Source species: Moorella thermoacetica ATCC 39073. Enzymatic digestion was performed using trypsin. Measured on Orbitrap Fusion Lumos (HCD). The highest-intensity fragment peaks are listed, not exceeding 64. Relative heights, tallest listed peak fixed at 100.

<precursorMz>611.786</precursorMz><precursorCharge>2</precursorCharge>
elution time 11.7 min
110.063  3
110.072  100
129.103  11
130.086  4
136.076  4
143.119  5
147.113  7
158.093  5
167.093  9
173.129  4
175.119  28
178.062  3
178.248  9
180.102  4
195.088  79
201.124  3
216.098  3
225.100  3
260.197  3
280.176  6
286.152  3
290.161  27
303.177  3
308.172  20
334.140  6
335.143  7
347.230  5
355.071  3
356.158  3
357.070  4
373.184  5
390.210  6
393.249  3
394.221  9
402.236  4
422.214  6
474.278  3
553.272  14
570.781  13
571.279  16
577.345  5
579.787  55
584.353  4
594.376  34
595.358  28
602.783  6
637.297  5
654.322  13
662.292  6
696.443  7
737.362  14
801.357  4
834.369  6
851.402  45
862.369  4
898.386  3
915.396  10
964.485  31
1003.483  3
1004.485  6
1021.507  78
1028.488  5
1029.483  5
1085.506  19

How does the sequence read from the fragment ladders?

The neutral mass is 1221.557 Da for the 2+ precursor at m/z 611.786.

y ions, from the C-terminus, starting at water plus a proton (19.018):
y1 175.119: +156.101 = R
y2 303.177: +128.058 = Q
y3 390.210: +87.033 = S
y4 553.272: +163.062 = Y
y5 654.322: +101.050 = T
y6 801.357: +147.035 = M(+15.99)
y7 915.396: +114.039 = N
y8 1028.488: +113.092 = L/I
y9 1085.506: +57.018 = G
MH+ - last y ion: 137.06 = H

b series, read from the N-terminus, starting from a proton (1.007):
b2 195.088: +194.081 = maybe G + H; order not shown
b3 308.172: +113.084 = L/I
b4 422.214: +114.042 = N

For the matched peptide, HGINM[Oxidation]TYSQR, the calculated mass is 1221.556 Da. The masses do not tell L from I, so that choice is not read from the ladders.

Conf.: 99%
Annotation: 110.072 = imm(H), 195.088 = b2+, 1021.507 = y9-CH4SO+, 579.787 = prec-CH4SO++, 851.402 = y7-CH4SO+, 964.485 = y8-CH4SO+, 175.119 = y1+, 290.161 = b3-H2O+, 308.172 = b3+, 1085.506 = y9+, 553.272 = y4+, 737.362 = y6-CH4SO+, 654.322 = y5+, 915.396 = y7+, 167.093 = a2+, 394.221 = a4+, 602.783 = prec-H2O++, 390.210 = y3+, 422.214 = b4+, 280.176 = a3+, 1029.483 = y8+ isotope, 373.184 = y3-NH3+, 158.093 = y1-NH3+, 1028.488 = y8+, 637.297 = y5-NH3+, 136.076 = imm(Y), 801.357 = y6+, 303.177 = y2+, 216.098 = internal-SQ, 286.152 = y2-NH3+